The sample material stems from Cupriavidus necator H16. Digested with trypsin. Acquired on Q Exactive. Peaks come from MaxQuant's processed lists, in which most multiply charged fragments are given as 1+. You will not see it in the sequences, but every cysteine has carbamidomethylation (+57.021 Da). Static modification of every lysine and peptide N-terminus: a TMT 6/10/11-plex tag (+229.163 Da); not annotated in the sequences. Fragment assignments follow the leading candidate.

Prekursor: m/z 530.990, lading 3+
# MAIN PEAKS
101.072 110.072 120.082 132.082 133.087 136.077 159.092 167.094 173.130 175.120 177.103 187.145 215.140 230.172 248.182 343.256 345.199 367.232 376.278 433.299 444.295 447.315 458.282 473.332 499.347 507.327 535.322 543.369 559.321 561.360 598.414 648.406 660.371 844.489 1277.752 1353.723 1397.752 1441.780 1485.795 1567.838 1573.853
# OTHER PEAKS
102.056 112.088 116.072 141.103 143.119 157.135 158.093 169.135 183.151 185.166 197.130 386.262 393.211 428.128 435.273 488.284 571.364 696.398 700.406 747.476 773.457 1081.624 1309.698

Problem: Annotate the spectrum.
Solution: 175.120 is y1+, 488.284 is y4+, 559.321 is y5+, 660.371 is y6+, 773.457 is y7+, 844.489 is y8+, 367.232 is b1+, 535.322 is b3+, 648.406 is b4+, 747.476 is b5+, 158.093 is y1-NH3+, 507.327 is a3+, 102.056 is imm E, 110.072 is imm H, 112.088 is imm R-NH3, 230.172 is tag ion

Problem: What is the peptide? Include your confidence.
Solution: {"HPALVALTAALER": 0.99}

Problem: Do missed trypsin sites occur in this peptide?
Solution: No, none.